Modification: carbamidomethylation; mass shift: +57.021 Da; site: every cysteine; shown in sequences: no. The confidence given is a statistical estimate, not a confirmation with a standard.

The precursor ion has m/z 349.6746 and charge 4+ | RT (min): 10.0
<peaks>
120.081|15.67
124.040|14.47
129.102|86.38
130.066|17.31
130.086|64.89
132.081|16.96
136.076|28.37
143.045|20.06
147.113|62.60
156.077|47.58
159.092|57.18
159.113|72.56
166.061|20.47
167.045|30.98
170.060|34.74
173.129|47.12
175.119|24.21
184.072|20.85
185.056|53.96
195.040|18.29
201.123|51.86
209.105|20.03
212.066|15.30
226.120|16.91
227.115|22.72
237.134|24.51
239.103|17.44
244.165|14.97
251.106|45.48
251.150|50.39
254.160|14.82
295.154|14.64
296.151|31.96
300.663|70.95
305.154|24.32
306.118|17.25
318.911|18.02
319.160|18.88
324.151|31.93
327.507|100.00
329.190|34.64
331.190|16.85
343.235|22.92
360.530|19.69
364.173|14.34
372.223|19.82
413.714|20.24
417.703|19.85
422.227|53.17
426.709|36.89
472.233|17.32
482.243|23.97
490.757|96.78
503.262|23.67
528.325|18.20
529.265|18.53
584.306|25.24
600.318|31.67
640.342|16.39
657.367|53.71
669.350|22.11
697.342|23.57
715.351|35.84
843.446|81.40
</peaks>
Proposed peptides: {"DNSVHWERPQK": 0.99}
Modifications: none; Monoisotopic mass: 1394.6691 Da; Precursor error: +0.1 ppm; Explained intensity: 40%; Species: Homo sapiens; Measured neutral mass: 1394.669 Da; Order not fixed by the main ion series: D1-S3, P9-Q10
Ion assignments: y1-H2O 129.102 | y1-NH3 130.086 | y1 147.113 | imm W 159.092 | b2-H2O 212.066 | y7^3 327.507 | y5^2 329.190 | y8^3 360.530 | y3 372.223 | y6-NH3^2 413.714 | y6^2 422.227 | int WER 472.233 | y7-NH3^2 482.243 | y7^2 490.757 | y4 528.325 | y5-NH3 640.342 | y5 657.367 | y6 843.446

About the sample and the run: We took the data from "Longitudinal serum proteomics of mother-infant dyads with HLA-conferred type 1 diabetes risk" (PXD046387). Organism(s): Homo sapiens. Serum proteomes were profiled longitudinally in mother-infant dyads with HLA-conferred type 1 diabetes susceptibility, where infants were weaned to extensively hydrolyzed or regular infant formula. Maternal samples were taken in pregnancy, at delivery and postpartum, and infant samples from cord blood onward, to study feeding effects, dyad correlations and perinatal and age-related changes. The sample was digested using trypsin. Spectra from Q Exactive HF, fragmentation method HCD.